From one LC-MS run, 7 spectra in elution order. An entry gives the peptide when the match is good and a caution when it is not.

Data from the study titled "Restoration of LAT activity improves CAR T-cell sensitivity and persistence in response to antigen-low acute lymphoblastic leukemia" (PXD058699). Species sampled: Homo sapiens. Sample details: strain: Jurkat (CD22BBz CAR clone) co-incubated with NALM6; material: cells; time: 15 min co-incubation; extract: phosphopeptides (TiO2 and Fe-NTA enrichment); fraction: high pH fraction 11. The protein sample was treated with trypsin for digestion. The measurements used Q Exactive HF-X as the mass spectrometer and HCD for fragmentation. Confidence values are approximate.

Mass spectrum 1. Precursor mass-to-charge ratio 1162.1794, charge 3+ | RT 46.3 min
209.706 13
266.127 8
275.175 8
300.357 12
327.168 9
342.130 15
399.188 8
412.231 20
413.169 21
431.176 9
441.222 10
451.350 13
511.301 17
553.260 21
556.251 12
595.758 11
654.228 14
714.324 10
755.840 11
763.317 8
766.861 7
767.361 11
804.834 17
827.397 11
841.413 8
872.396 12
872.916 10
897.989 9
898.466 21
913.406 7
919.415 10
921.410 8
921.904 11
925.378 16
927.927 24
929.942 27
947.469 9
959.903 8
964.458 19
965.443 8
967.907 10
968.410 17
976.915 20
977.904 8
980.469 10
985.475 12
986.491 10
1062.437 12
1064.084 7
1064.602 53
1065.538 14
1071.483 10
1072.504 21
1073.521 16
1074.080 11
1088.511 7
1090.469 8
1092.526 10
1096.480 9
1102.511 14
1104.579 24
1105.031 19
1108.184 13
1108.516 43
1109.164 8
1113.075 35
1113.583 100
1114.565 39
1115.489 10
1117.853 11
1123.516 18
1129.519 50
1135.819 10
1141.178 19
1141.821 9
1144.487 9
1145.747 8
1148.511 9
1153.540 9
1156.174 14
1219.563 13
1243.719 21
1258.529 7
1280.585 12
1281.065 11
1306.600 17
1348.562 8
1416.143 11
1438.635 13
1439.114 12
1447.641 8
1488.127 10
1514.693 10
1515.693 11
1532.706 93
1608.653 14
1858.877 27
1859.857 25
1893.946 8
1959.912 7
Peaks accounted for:
266.127: internal HQ
275.175: y2
327.168: internal PTQ
412.231: y3
441.222: b4-H3PO4
511.301: y4
553.260: internal PTQPE
556.251: b5-H3PO4
595.758: b10 2+
654.228: b5
714.324: b7-H3PO4
763.317: b13 2+
766.861: y14 2+
767.361: y14 2+ isotope
804.834: b14-H2O 2+
827.397: b8-H3PO4
841.413: y7
872.396: y16-H2O 2+
921.410: y17-NH3 2+
921.904: y17-NH3 2+ isotope
925.378: b8
927.927: b17-H3PO4 2+
929.942: y17 2+
964.458: b9-H3PO4
967.907: b17-H2O 2+
968.410: b17-NH3 2+
976.915: b17 2+
980.469: y18 2+
985.475: y9
1062.437: b9
1072.504: y10
1092.526: b10-H3PO4
1129.519: p-H3PO4 3+
1156.174: p-H2O 3+
1219.563: y11
1280.585: y23 2+
1306.600: y12
1416.143: y26 2+
1438.635: b27-H3PO4 2+
1514.693: y14-H2O
1515.693: y14-NH3
1532.706: y14
1608.653: b14-H2O
1858.877: y17
1959.912: y18
Match: RTNS(+79.97)DSALHQSTM(+15.99)TPTQPESFSSGSQDVHQK
Posterior probability: 60%
Other possibilities: RT(+79.97)NSDSALHQSTM(+15.99)TPTQPESFSSGSQDVHQK, 35%
Localization is not certain.
Source protein: CREB-regulated transcription coactivator 1 (CRTC1, Q6UUV9)

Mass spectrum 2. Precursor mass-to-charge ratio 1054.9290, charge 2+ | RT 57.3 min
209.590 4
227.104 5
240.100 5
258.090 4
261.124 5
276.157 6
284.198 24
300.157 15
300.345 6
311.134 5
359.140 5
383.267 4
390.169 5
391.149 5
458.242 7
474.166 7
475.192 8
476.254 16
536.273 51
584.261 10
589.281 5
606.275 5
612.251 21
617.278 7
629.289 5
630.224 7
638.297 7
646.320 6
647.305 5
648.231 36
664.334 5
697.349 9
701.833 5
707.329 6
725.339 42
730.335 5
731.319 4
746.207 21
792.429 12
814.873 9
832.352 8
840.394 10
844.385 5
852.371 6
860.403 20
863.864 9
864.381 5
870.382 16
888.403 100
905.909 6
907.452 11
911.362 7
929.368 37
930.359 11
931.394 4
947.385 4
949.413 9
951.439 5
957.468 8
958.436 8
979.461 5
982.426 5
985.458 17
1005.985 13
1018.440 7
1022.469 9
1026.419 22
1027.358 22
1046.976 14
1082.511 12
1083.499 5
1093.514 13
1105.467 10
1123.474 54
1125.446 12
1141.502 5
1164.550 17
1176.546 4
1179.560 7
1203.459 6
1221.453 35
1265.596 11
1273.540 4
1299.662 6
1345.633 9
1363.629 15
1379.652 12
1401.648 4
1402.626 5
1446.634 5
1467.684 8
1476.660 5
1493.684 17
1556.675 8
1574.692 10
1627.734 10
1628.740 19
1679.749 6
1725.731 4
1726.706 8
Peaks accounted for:
258.090: internal PC(+57.02)
261.124: internal YP
391.149: y4-H3PO4
475.192: b4
476.254: internal PPPPS
584.261: a5
612.251: b5
648.231: y6-H3PO4
707.329: b6-H2O
725.339: b6
746.207: y6
860.403: a7
870.382: b7-H2O
888.403: b7
929.368: y9-H3PO4
985.458: b8
1026.419: y10-H3PO4
1027.358: y9
1082.511: b9
1123.474: y11-H3PO4
1179.560: b10
1203.459: y11-H2O
1221.453: y11
1345.633: b12-H2O
1363.629: b12
Match: SYSHHLYPPPPSPC(+57.02)T(+79.97)DSS
Posterior probability: 55%
Other possibilities: SYSHHLYPPPPSPC(+57.02)TDS(+79.97)S, 40%
Localization is not certain.
Source protein: Low-density lipoprotein receptor-related protein 6 (LRP6, O75581)
Likely also present: LGEMWNNTAADDKQPYEK/2 at m/z 1055.48, with y2 276.157, b3 300.157, y4 536.273, b5 617.278, y5 664.334, b6 731.319, y6 792.429, y7 907.452, y9 1093.514, y10 1164.550, y12 1379.652, b13 1446.634, y13 1493.684, b14 1574.692

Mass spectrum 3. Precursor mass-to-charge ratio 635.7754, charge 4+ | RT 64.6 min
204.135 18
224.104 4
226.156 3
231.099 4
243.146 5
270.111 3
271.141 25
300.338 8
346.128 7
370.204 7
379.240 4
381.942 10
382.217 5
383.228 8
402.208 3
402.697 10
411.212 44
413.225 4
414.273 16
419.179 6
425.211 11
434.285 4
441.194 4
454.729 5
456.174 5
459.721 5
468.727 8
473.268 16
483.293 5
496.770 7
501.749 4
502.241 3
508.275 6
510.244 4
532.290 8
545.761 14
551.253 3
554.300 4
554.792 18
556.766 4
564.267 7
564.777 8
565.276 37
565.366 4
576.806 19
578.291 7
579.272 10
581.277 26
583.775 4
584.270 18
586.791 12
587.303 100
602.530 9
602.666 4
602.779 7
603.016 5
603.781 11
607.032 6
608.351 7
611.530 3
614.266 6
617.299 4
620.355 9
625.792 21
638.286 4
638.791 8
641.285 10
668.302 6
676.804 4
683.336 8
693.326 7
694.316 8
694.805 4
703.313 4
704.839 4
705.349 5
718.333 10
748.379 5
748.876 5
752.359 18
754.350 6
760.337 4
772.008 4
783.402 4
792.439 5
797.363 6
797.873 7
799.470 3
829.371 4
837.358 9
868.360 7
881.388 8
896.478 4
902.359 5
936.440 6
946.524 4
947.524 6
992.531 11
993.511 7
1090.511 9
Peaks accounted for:
204.135: y2
226.156: b2
270.111: internal PGD
346.128: internal TED
414.273: y4
425.211: b9-H3PO4 2+
456.174: internal PGDGE
468.727: b10-H3PO4 2+
483.293: y5-H3PO4
496.770: y9-H3PO4 2+
532.290: y10-H3PO4 2+
545.761: y9 2+
581.277: y5
583.775: b12-H3PO4 2+
584.270: b6
620.355: y6-H3PO4
638.791: y11 2+
641.285: b13-H3PO4 2+
676.804: b14-H3PO4 2+
683.336: b7
694.316: y12-H2O 2+
694.805: y12-NH3 2+
703.313: y12 2+
718.333: y6
752.359: b8-H3PO4
797.363: y14 2+
829.371: y7-NH3
837.358: y15-NH3 2+
936.440: b10-H3PO4
992.531: y9-H3PO4
1090.511: y9
Match: KPGDGEVS(+79.97)PSTEDAPFQHS(+79.97)PLGK
Posterior probability: 98%
Other possibilities: none close
Formula: C103H160N28O43P2; Theoretical neutral mass: 2539.0669 Da; Precursor error: +2.2 ppm; Source protein: Germinal-center associated nuclear protein (MCM3AP, O60318)

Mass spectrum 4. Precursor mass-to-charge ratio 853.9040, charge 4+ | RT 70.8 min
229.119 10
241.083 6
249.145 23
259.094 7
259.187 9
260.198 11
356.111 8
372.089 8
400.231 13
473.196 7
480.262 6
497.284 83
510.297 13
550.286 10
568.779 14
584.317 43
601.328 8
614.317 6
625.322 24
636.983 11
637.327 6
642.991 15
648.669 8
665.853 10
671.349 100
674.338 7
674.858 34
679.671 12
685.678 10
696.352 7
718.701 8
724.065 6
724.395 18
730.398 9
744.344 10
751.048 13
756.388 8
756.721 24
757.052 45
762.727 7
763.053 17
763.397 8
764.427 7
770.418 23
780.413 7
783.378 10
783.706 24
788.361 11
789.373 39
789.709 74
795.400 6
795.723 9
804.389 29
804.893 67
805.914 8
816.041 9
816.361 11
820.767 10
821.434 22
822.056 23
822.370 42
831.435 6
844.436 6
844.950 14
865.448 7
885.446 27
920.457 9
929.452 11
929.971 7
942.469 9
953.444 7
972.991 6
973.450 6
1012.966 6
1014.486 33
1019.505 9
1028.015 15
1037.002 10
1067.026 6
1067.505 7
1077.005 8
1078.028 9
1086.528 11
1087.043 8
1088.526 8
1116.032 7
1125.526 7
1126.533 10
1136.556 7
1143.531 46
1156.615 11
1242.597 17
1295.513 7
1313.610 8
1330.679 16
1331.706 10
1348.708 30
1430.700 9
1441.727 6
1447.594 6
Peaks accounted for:
229.119: internal VE
241.083: internal EE-H2O
249.145: y4 2+
259.094: internal EE
400.231: y3
480.262: y4-NH3
497.284: y4
568.779: b10 2+
584.317: y5
625.322: b11 2+
665.853: b12-H2O 2+
671.349: y6
674.858: b12 2+
770.418: y7
780.413: b14 2+
865.448: b16-H3PO4 2+
885.446: y8
972.991: b18-H3PO4 2+
1012.966: b18-H2O 2+
1014.486: y9
1077.005: b19-H2O 2+
1125.526: y10-H2O
1126.533: b20-H2O 2+
1136.556: b10
1143.531: y10
1242.597: y11
1348.708: b12
Match: EPGRPTPTYHLVPNTS(+79.97)QSQVEEDVSSPPQR
Posterior probability: 55%
Other possibilities: EPGRPTPTYHLVPNT(+79.97)SQSQVEEDVSSPPQR, 30%; EPGRPTPTYHLVPNTSQS(+79.97)QVEEDVSSPPQR, 10%
Localization is not certain.
Source protein: Y+L amino acid transporter 2 (SLC7A6, Q92536)

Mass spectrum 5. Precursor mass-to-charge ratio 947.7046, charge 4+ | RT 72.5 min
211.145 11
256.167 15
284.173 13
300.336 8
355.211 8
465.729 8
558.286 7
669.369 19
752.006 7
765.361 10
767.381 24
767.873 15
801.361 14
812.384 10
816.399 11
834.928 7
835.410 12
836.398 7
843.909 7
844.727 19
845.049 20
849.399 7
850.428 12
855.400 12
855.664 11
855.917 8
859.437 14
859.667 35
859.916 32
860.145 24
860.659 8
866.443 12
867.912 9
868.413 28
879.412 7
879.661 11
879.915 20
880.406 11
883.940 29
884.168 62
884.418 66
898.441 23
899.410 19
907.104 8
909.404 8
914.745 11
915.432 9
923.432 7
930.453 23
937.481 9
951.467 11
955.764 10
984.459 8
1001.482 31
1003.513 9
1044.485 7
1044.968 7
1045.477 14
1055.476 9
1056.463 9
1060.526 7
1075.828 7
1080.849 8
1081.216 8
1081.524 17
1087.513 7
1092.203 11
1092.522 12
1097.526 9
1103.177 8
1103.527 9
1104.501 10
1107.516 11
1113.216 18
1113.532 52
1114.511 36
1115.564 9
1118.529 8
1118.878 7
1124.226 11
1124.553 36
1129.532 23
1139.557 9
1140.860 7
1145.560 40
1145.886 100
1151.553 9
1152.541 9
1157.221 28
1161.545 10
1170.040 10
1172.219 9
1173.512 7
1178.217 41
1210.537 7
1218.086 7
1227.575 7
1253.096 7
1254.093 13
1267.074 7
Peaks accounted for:
256.167: b3
284.173: y2
355.211: y3
465.729: y9 2+
669.369: y7
816.399: y8
843.909: y17-NH3 2+
930.453: y9
951.467: y19 2+
984.459: y10-NH3
1001.482: y10
1097.526: y11-NH3
1104.501: y21-NH3 2+
1113.532: y30 3+
1145.886: y31 3+
1152.541: y22-H2O 2+
1161.545: y22 2+
1178.217: y32 3+
Match: AAIPPPVYEEQDRPRS(+79.97)PTGPSNSFLANM(+15.99)GGTVAHK
Posterior probability: 75%
Other possibilities: AAIPPPVY(+79.97)EEQDRPRSPTGPSNSFLANM(+15.99)GGTVAHK, 5%
Localization is not certain.

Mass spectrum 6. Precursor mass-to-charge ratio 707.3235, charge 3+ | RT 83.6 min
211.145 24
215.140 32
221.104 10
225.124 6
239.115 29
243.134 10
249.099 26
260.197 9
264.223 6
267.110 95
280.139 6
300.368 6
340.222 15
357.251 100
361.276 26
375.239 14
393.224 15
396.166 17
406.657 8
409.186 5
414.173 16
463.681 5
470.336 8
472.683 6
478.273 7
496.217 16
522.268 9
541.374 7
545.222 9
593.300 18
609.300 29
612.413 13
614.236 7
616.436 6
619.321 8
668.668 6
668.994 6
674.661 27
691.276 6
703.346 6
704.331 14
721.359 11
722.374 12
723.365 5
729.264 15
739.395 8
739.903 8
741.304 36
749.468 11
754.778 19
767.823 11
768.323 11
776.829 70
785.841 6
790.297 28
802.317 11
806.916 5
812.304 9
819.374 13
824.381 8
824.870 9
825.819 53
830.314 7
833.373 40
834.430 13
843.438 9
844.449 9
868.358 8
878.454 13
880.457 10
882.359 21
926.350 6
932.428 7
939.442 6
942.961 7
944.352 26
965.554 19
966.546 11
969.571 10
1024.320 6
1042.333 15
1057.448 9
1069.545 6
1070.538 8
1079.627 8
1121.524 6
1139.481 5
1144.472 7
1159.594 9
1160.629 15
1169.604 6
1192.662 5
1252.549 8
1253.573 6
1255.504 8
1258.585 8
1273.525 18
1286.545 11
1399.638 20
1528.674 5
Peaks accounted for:
211.145: internal IP
239.115: a2
249.099: b2-H2O
260.197: y2
267.110: b2
280.139: internal HAA
340.222: y3-NH3
357.251: y3
375.239: y7 2+
393.224: internal HAAI
396.166: b3-H2O
409.186: internal EHAA
414.173: b3
470.336: y4
472.683: b8-H3PO4 2+
541.374: y5
545.222: b4
612.413: y6
614.236: b5-H3PO4
674.661: p-H3PO4 3+
729.264: b6-H3PO4
739.395: y14-H3PO4 2+
739.903: y14-H3PO4 2+ isotope
741.304: b13-H3PO4 2+
749.468: y7
754.778: b12 2+
776.829: b14-H3PO4 2+
790.297: b13 2+
825.819: b14 2+
830.314: b7-H3PO4
833.373: b15-H3PO4 2+
878.454: y16-H3PO4 2+
882.359: b15 2+
942.961: y17-H3PO4 2+
944.352: b8-H3PO4
965.554: y9
1024.320: b8-H2O
1042.333: b8
1057.448: b9-H3PO4
1144.472: b10-H3PO4
1192.662: y11
1273.525: b11-H3PO4
Match: HEFMS(+79.97)DTNLSEHAAIPLK
Posterior probability: 90%
Other possibilities: HEFMSDT(+79.97)NLSEHAAIPLK, 10%
Localization is not certain.
Formula: C89H139N24O32PS; Theoretical neutral mass: 2118.9446 Da; Precursor error: +1.9 ppm; Source protein: Dedicator of cytokinesis protein 2 (DOCK2, Q92608)

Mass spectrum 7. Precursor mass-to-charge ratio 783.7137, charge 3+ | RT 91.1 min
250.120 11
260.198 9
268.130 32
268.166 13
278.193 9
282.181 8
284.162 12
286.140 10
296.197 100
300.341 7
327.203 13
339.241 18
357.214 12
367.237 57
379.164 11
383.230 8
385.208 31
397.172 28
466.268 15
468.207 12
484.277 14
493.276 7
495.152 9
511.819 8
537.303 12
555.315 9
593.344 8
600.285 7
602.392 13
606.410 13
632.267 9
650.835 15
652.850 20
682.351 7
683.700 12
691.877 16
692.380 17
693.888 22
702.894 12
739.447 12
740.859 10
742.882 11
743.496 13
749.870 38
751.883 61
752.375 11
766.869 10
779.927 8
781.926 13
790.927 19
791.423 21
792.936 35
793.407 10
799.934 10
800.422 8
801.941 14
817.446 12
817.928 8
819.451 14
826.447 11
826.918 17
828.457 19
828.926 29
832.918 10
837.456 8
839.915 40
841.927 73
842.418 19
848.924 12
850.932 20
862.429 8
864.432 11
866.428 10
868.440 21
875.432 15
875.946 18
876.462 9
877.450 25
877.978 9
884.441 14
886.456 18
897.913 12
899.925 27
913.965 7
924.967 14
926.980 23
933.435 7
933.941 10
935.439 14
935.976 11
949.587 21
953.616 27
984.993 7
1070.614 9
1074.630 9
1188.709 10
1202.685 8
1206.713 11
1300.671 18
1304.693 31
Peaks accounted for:
260.198: y2
268.130: b3-H2O
286.140: b3
357.214: a4
385.208: b4
466.268: b5-H2O
484.277: b5
537.303: b6-H2O
555.315: b6
602.392: y5
650.835: y11 2+
739.447: y6
749.870: y13-H3PO4 2+
848.924: y15-H3PO4 2+
884.441: y16-H3PO4 2+
897.913: y15 2+
933.435: y16 2+
933.941: y16 2+ isotope
949.587: y8
1202.685: y11-H3PO4
1300.671: y11
Match: TSPVVAPTS(+79.97)EPSS(+79.97)PLHTQLLK
Posterior probability: 80%
Other possibilities: TSPVVAPTS(+79.97)EPS(+79.97)SPLHTQLLK, 15%
Localization is not certain.
Source protein: SLIT-ROBO Rho GTPase-activating protein 2 (SRGAP2, O75044)